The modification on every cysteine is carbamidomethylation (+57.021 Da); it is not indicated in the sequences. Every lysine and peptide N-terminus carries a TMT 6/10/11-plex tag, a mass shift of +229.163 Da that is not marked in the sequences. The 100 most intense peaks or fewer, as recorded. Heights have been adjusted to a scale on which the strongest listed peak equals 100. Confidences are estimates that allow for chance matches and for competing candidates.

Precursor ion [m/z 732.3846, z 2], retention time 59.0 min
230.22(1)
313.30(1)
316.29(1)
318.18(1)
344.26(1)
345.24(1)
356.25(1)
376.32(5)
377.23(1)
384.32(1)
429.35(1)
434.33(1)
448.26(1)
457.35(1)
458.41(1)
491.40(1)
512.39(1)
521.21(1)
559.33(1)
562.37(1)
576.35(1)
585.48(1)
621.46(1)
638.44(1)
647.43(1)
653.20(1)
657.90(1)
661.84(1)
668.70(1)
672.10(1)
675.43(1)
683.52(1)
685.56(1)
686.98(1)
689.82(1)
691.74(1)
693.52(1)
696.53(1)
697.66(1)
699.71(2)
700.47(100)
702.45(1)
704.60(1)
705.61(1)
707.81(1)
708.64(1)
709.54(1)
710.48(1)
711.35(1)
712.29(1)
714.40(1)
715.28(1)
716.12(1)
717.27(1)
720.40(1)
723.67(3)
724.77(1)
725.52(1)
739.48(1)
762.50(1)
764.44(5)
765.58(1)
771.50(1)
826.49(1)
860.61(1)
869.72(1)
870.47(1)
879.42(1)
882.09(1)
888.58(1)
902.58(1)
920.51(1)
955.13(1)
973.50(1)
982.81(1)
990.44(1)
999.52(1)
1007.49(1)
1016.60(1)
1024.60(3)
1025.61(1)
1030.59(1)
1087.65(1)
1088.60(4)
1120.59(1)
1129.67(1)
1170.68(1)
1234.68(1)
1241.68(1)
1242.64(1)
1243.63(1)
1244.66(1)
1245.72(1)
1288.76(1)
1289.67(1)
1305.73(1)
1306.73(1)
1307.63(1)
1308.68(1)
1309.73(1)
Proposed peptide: M[+15.9949]AQYSFDK
Est. probability: 0.90
PTMs: oxidation on M1
Theoretical neutral mass: 1462.7532 Da
Protein match: HEAT repeat-containing protein 5B (HEATR5B, Q9P2D3)
Residues: 892-899
Species: Homo sapiens
Measured neutral mass: 1462.755 Da
Order not shown by the fragments: M1-D7
Fragment annotation:
376.32 → y1
377.23 → y1 13C
723.67 → precursor-H2O^2+
1088.60 → b7

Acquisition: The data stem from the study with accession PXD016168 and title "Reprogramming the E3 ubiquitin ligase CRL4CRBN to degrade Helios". Species of origin: Homo sapiens. The study develops small-molecule molecular glues that reprogram the CRL4-CRBN E3 ligase to degrade the Treg transcription factor Helios. Global proteomics in Jurkat cells treated with DMSO (triplicate) or 1 µM of compound ALV1 or ALV2 for 4 hours assesses degradation selectivity, with all conditions multiplexed in one TMT 11-plex pool analysed as 24 fractions. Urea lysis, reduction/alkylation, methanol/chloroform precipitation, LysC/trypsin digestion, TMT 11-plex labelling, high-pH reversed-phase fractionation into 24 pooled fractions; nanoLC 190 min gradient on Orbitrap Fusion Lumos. Experimental condition: run type: fraction series; strain: Jurkat; material: cells; health: T-cell acute lymphoblastic leukemia cell line; time: 4 hours; tmt channels: vehicle (DMSO) x3, ALV1 1 µM, ALV2 1 µM; fraction: 19. The protease used was trypsin. How were the spectra acquired? On Orbitrap Fusion Lumos, using CID. Fragment m/z values are accurate only to about 0.5.